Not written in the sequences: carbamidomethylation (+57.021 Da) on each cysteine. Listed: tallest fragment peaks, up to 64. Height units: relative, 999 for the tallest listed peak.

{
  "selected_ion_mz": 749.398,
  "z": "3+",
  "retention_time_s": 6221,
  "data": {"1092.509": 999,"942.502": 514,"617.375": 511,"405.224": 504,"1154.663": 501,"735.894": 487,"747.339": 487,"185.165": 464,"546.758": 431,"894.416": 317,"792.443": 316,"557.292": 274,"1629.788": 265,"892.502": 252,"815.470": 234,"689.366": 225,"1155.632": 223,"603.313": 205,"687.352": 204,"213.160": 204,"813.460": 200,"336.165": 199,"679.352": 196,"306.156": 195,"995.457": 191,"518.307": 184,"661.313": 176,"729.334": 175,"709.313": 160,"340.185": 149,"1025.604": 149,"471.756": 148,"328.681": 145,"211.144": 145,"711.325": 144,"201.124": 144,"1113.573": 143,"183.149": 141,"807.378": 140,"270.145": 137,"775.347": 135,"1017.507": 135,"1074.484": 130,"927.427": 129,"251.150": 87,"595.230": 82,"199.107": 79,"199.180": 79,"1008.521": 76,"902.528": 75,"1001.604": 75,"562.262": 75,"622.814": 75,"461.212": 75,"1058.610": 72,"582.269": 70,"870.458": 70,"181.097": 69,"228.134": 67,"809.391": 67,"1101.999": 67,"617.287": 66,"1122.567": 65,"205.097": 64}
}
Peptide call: IVPAHVPTPIQ(+0.98)PTFGGATHSAF (confidence 99%)
Modifications: deamidation on Q11
Chemical formula: C105H156N26O29
Explained intensity: 52%
Cleavages seen: 11 of 21
Neutral mass: 2245.172 Da
Residues whose order the peaks leave open: I1-V2, P3-H5, P7-T8, P9-I10, G15-A17, H19-F22
Peak identities: int(PT-H2O) (181.097); int(PI-CO) (183.149); a2 (185.165); int(PT) (199.107); int(FG) (205.097); int(PI) (211.144); b2 (213.160); int(PAH) (306.156); int(PIQ(+0.98)) (340.185); int(VPAH) (405.224); y4 (461.212); b5 (518.307); y11^2 (546.758); y5 (562.262); b6 (617.375); y8-H2O (729.334); y8 (747.339); b8 (815.470); y9 (894.416); y10 (995.457); y20^2 (1017.507); b10 (1025.604); y11 (1092.509); b11 (1154.663); y16 (1629.788)

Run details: This one is from Homo sapiens. Tandem mass spectra were obtained by HCD.